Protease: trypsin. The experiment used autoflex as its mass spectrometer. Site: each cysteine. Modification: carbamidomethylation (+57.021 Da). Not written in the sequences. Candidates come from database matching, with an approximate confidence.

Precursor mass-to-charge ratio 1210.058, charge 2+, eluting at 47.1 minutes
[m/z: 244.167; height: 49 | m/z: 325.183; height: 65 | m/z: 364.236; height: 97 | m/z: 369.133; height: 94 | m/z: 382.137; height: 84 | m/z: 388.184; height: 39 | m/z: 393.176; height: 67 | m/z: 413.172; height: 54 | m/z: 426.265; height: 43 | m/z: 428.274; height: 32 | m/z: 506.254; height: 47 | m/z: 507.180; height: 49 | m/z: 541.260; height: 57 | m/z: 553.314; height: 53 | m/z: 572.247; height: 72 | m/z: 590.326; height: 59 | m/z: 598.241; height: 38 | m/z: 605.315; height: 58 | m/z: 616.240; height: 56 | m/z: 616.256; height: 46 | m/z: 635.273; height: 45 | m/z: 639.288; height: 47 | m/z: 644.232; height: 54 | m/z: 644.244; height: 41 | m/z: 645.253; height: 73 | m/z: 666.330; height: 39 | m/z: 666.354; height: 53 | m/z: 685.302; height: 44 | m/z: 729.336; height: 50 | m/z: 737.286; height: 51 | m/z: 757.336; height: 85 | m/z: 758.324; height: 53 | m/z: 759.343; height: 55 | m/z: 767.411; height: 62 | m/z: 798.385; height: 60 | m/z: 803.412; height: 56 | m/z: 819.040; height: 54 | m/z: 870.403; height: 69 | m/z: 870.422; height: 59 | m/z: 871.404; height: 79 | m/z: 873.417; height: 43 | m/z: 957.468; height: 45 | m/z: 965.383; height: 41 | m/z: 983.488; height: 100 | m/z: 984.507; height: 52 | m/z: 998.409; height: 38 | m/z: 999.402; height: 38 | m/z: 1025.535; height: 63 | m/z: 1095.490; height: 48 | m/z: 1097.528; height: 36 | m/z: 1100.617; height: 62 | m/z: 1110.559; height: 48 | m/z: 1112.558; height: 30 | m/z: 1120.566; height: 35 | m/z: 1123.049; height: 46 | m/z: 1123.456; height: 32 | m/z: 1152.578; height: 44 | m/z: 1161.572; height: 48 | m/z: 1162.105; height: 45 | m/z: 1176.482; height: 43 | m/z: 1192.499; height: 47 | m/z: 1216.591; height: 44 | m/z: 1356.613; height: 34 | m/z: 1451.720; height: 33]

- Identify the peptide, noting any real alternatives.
  - TSSACHILINNPINACELS(+79.97)PK - secure

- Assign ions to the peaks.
  y2 244.167
y8 998.409
b5 507.180
b6 644.244
b7 757.336
b8 870.422
b9 983.488
b10 1097.528
y4-98 426.265
y5-18 635.273
y10-98 1110.559
y13-98 1451.720
a6 616.256
a7 729.336

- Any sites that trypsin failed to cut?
  No site was missed.

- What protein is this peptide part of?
  Centriolar coiled-coil protein of 110 kDa (CCP110, O43303), residues 382 to 402.